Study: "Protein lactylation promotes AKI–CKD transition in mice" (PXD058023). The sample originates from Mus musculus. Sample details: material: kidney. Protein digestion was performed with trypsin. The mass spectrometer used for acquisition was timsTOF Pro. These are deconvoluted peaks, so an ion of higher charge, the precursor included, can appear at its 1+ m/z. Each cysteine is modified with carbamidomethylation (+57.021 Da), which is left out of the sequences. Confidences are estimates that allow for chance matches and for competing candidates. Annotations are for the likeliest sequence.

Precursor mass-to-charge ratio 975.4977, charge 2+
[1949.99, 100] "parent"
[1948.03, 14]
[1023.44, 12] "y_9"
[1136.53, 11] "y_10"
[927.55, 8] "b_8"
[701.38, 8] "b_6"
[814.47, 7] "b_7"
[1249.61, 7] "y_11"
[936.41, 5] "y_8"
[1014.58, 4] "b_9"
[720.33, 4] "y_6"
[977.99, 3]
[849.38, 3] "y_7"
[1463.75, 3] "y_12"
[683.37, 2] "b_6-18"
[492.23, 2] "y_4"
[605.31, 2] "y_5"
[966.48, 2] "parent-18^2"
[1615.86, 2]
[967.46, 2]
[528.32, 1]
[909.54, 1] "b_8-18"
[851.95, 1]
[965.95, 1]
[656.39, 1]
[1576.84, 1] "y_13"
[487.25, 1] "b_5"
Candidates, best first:
1) GTSQIK(hib)LLSSEDIEGMR, probability 90%
Chemical formula: C81H140N22O31S
Share of listed intensity explained: 88%
Neutral mass: 1948.981 Da